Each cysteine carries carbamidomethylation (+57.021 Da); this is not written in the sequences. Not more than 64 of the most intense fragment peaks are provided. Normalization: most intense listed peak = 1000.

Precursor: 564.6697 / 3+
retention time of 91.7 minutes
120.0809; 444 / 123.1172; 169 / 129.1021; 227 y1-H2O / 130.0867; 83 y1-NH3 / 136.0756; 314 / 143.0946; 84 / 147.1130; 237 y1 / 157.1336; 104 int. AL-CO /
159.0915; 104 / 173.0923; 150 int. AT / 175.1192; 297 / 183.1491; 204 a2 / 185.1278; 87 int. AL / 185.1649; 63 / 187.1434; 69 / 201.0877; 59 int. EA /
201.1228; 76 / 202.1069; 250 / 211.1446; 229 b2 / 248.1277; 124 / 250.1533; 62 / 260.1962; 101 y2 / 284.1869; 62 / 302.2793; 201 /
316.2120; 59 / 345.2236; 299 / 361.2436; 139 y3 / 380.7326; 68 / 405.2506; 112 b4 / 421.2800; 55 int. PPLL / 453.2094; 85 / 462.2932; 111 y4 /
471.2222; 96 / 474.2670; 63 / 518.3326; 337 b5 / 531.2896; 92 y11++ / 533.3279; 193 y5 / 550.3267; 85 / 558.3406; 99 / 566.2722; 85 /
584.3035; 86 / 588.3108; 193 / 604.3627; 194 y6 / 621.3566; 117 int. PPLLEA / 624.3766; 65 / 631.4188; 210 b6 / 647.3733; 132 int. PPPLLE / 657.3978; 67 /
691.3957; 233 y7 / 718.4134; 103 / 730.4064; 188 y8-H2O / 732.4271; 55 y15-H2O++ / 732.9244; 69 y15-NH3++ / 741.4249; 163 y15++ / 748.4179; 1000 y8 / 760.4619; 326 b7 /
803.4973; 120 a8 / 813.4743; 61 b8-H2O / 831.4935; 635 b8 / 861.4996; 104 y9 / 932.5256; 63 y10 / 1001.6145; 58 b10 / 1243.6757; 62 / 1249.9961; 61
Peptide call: LPPPLLEALGSAATTIK
Certainty: 0.98
Formula: C78H134N18O23
Matched intensity: 62%
Backbone bonds with an ion: 14 of 16
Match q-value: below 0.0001
Source protein: Uncharacterized protein (Esi_0059_0126, D8LQA5)
Residues: 84-100

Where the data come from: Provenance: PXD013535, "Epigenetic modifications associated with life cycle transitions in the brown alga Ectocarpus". This one is from Ectocarpus siliculosus. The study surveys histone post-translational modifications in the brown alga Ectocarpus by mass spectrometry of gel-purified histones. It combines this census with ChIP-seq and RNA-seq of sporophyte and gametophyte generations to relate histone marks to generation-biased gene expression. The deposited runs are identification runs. Sample details: strain: Ec32; material: histones from isolated nuclei; extract: acid-extracted histones, SDS-PAGE gel band, protease digest. Proteins were subjected to digestion with trypsin. Recorded with HCD fragmentation (instrument: Q Exactive HF-X).